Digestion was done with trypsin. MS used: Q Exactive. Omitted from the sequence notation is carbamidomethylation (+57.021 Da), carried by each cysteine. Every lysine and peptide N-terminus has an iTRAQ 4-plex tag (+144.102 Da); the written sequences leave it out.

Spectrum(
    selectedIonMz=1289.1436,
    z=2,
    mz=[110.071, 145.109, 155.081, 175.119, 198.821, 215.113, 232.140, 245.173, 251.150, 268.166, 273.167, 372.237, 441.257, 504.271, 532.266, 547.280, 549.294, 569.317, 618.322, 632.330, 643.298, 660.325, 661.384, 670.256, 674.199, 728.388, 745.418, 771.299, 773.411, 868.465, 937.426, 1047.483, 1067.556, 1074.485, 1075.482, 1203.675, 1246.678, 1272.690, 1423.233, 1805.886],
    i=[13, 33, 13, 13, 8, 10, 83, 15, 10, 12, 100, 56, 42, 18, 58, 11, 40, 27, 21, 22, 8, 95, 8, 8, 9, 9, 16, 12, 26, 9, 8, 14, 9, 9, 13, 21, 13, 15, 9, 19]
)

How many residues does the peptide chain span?
The peptide has 21 residues.

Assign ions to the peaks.
- imm(H), 110.071
- intact tag, 145.109
- internal PG, 155.081
- y1, 175.119
- y2-NH3, 215.113
- y2, 232.140
- a1, 245.173
- internal HI, 251.150
- internal LPG, 268.166
- b1, 273.167
- b2, 372.237
- a3, 504.271
- b3, 532.266
- y5, 547.280
- y6, 618.322
- a4, 632.330
- b4-NH3, 643.298
- b4, 660.325
- a5, 745.418
- b5, 773.411
- y8, 868.465
- y10, 1067.556

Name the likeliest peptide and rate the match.
QVCQLPGLFCYAQHIASIDGR (secure, 99%)

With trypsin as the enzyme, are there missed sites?
No missed sites.

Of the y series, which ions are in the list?
y1, y2, y5, y6, y8 and y10.